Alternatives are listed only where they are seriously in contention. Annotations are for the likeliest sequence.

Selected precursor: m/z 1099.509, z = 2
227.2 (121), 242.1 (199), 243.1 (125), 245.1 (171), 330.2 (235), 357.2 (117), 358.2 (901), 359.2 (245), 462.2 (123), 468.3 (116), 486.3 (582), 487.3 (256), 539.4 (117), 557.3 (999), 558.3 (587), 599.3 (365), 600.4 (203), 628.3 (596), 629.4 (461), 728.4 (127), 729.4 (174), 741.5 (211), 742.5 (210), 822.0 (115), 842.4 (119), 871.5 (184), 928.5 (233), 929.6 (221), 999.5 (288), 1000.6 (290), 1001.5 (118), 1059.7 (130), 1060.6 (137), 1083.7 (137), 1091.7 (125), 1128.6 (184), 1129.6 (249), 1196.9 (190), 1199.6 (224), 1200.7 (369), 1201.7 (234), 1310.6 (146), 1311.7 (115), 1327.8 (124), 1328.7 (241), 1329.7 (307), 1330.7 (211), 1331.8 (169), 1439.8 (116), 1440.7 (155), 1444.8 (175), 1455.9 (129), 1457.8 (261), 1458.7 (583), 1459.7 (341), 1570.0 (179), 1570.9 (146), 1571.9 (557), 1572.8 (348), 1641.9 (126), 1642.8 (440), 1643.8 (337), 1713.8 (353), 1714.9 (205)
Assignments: 462.2 -> y4 | 599.3 -> y5 +H | 728.4 -> y6 +E | 928.5 -> y8 +SL | 1128.6 -> y10 +EA | 1328.7 -> y12 +EA | 1457.8 -> y13 +E | 729.4 -> y13^2 | 1641.9 -> y15 +AL | 245.1 -> b2 +[Formyl]-SE | 358.2 -> b3 +L | 486.3 -> b4 +Q | 557.3 -> b5 +A | 628.3 -> b6 +A | 741.5 -> b7 +L | 1310.6 -> y12-H2O | 1439.8 -> y13-H2O | 1440.7 -> y13-NH3 | 227.2 -> b2-H2O | 468.3 -> b4-H2O | 539.4 -> b5-H2O | 330.2 -> a3 | 842.4 -> a8 | 999.5 -> y9 or b9 | 1199.6 -> y11 or b11 | 359.2 -> b3+i | 487.3 -> b4+i | 1311.7 -> y12-H2O+i
Shortlist:
1) [Formyl]-SELQAALEEAEASLEHEEGK (prob. 90%)
Modified residues: formylation on the N-terminus
Share of listed intensity explained: 46%
Bond coverage: 12 of 19
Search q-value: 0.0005
Protein's organism: Homo sapiens
Precursor neutral mass: 2197.003 Da
Residues whose order the peaks leave open: S1-E2, E9-A10, E11-A12, S13-L14, E17-K20

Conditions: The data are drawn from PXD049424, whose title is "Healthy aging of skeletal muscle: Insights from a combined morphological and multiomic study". Sample organism: Homo sapiens. Experimental condition: material: skeletal muscle biopsy; clinical group: healthy (no neuromuscular disorder); extract: whole tissue protein lysate, tryptic digest. Cleavage enzyme: trypsin. Measured on Orbitrap Fusion Lumos (HCD). Fragment m/z values are accurate only to about 0.5.